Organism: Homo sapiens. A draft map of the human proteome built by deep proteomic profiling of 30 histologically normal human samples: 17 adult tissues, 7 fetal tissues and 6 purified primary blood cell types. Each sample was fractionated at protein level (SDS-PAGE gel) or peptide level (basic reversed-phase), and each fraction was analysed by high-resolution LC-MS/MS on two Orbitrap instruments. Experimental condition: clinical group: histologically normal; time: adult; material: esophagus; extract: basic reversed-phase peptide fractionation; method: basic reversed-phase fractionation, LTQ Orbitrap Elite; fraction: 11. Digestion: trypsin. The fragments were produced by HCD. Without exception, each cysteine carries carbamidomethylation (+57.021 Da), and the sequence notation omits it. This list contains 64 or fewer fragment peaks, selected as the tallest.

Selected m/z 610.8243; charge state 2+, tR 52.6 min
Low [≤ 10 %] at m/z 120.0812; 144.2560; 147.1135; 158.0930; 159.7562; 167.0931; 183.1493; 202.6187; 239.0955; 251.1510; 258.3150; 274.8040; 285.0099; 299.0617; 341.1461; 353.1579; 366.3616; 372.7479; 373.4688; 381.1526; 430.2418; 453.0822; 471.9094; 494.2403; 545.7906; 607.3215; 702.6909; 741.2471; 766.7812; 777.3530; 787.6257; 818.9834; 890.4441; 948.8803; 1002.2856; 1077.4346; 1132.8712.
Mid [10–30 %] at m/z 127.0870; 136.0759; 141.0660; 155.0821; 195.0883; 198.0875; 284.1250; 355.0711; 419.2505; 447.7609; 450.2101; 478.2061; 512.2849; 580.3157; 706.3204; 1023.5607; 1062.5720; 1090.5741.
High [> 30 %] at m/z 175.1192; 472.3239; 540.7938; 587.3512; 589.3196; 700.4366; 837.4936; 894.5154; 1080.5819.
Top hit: [Carbamyl]-PGEGHLDALLR
Conf.: 99%
Chemical formula: C52H85N17O17
Theoretical neutral mass: 1219.6309 Da
Error: +2.5 ppm
Share of listed intensity explained: 52%
Protein: Puromycin-sensitive aminopeptidase (NPEPPS, P55786)
Protein's organism: Homo sapiens
Residues whose order the peaks leave open: A8-L10
Peak annotations: 175.1192 y(1), 472.3239 y(4), 587.3512 y(5), 700.4366 y(6), 837.4936 y(7), 419.2505 y(7)++, 894.5154 y(8), 447.7609 y(8)++, 1023.5607 y(9), 512.2849 y(9)++, 1080.5819 y(10), 540.7938 y(10)++, 141.0660 b(1), 198.0875 b(2), 158.0930 y(1)-NH3, 1062.5720 y(10)-H2O, 167.0931 int GH-CO, 195.0883 int GH, 251.1510 int HL, 381.1526 int GEGH